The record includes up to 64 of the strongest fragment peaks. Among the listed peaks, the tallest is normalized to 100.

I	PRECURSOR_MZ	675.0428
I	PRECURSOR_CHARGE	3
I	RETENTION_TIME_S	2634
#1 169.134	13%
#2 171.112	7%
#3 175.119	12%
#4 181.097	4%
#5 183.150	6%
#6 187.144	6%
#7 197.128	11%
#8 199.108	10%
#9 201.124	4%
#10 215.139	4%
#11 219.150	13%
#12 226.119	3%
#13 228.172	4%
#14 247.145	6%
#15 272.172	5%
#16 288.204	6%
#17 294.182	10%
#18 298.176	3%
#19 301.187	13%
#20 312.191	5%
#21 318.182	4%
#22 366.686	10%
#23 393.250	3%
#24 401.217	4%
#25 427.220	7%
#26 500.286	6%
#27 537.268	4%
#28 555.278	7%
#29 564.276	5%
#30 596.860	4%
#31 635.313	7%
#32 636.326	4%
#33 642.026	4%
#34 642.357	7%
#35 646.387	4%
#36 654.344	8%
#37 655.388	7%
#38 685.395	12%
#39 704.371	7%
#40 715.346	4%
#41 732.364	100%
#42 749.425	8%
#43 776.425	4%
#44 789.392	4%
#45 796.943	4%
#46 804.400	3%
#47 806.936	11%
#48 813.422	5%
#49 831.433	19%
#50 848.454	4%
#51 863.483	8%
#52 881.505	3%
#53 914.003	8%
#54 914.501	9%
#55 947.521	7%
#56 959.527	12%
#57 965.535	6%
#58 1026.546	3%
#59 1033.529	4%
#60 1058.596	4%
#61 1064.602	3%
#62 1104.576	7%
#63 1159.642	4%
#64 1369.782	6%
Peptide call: VPTLDGAPLTVKVPAGTSSGR
Estimated confidence: 99%
Also possible: -
Calculated monoisotopic mass: 2022.1110 Da | Error: -2.2 ppm | Intensity explained: 75% | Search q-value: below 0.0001 | Protein's organism: Frankia alni
Ion assignments:
a2 169.134
internal PT-CO 171.112
y1 175.119
internal PT-H2O 181.097
internal TL-CO 187.144
b2 197.128
internal PT 199.108
internal TV 201.124
internal TL 215.139
internal GAP 226.119
internal VK 228.172
internal PTL-H2O 294.182
b3 298.176
internal PTL 312.191
y8²⁺ 366.686
b4-H2O 393.250
internal PTLD 427.220
internal PTLDGA 555.278
y6 564.276
y7 635.313
y20³⁺ 642.026
y20³⁺+i 642.357
b13²⁺ 646.387
b7 654.344
y14²⁺ 685.395
y8 732.364
y16²⁺ 749.425
y17²⁺ 806.936
y9-H2O 813.422
y9 831.433
y18²⁺ 863.483
y19²⁺ 914.003
y19²⁺+i 914.501
b10-H2O 947.521
y10 959.527
b10 965.535
y11 1058.596
b11 1064.602
y12 1159.642
y14 1369.782

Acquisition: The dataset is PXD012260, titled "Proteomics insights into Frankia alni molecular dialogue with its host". organism=Frankia alni ACN14a. Sample conditions: strain: ACN14a. The digestion used trypsin. For these measurements the instrument was Q Exactive.